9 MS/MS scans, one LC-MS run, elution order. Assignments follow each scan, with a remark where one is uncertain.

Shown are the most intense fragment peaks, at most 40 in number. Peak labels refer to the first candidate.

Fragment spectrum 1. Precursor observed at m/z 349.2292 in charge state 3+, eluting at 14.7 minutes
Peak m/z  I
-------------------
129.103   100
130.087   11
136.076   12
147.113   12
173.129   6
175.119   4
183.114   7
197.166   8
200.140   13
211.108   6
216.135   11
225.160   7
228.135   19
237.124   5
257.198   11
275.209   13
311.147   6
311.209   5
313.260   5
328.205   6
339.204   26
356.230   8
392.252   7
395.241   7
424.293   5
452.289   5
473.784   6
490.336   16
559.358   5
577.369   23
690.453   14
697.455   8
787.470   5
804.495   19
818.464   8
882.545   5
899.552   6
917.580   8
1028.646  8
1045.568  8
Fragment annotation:
mz,ion
129.103,y1-H2O
339.204,b3-NH3
577.369,y5
804.495,y7
490.336,y4
690.453,y6
275.209,y2
147.113,y1
130.087,y1-NH3
257.198,y2-H2O
356.230,b3
917.580,y8
225.160,b2-NH3
787.470,y7-NH3
452.289,b4-NH3
559.358,y5-H2O
882.545,b8-NH3
Likeliest peptide: KLNLSSKKK - firm, 99%

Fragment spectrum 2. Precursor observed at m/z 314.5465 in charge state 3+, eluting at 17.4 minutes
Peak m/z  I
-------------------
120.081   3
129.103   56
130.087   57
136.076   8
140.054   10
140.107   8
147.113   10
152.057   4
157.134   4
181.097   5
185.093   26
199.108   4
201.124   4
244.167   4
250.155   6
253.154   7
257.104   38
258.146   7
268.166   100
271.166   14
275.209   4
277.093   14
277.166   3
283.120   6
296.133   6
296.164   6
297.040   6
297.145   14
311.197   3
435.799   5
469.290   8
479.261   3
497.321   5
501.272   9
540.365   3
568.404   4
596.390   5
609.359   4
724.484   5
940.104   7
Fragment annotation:
mz,ion
130.087,y1-NH3
129.103,y1-H2O
147.113,y1
469.290,b5
435.799,y8++
275.209,y2
157.134,a2
Likeliest peptide: ALRAGVVKK - good, 90%

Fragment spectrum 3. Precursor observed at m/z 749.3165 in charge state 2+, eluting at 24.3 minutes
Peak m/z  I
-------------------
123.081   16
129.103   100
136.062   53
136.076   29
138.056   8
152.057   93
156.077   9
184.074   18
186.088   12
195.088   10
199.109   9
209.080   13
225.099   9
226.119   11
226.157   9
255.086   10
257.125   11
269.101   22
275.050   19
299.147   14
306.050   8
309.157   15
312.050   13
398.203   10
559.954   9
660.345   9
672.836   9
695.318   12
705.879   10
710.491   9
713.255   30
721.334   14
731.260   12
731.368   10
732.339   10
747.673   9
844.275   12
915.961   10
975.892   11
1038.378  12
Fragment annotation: no ion series assigned
Likeliest peptide: unassigned

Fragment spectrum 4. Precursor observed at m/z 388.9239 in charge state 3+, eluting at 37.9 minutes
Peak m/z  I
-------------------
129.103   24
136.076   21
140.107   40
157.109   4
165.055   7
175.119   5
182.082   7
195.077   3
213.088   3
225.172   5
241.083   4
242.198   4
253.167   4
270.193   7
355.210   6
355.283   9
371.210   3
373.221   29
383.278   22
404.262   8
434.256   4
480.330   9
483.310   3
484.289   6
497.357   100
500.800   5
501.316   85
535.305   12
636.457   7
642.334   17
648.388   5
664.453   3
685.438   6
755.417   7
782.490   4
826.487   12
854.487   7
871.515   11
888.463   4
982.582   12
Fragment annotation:
mz,ion
501.316,y5
383.278,b3
480.330,b4
355.283,a3
270.193,b2
636.457,a6
685.438,y7
484.289,y5-NH3
782.490,y8
242.198,a2
253.167,b2-NH3
664.453,b6
Likeliest peptide: RLLPALAARLA - good, 90%

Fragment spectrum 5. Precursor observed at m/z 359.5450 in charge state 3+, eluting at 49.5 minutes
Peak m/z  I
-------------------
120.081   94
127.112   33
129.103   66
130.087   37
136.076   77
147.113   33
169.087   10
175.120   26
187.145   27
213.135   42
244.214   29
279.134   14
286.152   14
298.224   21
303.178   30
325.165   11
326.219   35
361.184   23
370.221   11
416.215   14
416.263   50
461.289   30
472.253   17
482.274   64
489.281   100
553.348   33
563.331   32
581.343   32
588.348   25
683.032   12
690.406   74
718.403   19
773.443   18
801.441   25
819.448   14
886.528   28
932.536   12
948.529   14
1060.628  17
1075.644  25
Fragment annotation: no ion series assigned
Likeliest peptide: no confident match

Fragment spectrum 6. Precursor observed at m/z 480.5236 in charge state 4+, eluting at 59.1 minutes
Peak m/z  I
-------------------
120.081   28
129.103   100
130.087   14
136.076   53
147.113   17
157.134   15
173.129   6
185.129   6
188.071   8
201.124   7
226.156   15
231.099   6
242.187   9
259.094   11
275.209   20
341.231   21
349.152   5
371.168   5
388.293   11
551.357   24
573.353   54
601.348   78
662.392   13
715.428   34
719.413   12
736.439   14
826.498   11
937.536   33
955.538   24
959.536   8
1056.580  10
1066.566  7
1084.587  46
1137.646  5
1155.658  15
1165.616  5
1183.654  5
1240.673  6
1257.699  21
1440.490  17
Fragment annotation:
mz,ion
129.103,y1-H2O
601.348,b5
573.353,a5
136.076,imm. Y
1084.587,b9
937.536,b8-H2O
955.538,b8
551.357,y4
341.231,b3
275.209,y2
147.113,y1
157.134,a2
1155.658,a10
226.156,internal PK
130.087,y1-NH3
736.439,y6
662.392,y5-NH3
719.413,y6-NH3
826.498,b7
388.293,y3
259.094,internal EE
242.187,internal LK
1066.566,b9-H2O
1240.673,b11
231.099,internal EE-CO
185.129,b2
1183.654,b10
349.152,internal GQY
Likeliest peptide: ALRPYPKEEVGQYLKK - firm, 99%

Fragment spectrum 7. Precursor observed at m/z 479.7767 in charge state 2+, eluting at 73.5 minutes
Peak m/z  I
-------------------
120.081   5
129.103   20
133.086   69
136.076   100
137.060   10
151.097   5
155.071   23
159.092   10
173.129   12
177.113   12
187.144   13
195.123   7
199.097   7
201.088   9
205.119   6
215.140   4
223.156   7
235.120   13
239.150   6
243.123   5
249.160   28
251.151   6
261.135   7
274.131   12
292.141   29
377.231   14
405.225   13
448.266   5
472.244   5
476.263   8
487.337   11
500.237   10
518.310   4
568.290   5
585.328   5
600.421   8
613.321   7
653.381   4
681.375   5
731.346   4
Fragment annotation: no ion series assigned
Likeliest peptide: no reliable match

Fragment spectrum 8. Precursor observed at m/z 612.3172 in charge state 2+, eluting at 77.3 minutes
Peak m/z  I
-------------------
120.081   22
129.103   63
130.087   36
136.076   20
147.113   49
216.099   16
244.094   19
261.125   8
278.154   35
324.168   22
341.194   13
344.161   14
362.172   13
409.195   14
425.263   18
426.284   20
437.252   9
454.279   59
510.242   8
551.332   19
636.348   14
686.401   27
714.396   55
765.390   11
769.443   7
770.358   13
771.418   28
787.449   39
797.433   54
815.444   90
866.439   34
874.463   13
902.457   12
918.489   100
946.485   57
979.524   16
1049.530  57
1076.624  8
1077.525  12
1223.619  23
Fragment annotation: no ion series assigned
Likeliest peptide: no confident match

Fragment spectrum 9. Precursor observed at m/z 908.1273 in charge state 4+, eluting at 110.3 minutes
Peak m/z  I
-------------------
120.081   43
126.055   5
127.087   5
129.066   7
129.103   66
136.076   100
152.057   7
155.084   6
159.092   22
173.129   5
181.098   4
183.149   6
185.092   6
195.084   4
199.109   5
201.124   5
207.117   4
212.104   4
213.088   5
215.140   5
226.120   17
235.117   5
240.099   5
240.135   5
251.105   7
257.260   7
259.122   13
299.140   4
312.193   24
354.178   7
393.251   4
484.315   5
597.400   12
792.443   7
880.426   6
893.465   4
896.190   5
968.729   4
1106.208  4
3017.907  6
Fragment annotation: no ion series assigned
Likeliest peptide: not identified

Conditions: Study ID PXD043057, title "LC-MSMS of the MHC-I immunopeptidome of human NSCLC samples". Sample source (organism): Homo sapiens. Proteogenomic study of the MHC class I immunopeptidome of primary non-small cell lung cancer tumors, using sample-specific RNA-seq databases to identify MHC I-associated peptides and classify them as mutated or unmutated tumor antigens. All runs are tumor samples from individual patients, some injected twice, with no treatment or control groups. Was there a digestion step? No, the peptides were measured without protease treatment. Spectra from orbitrap.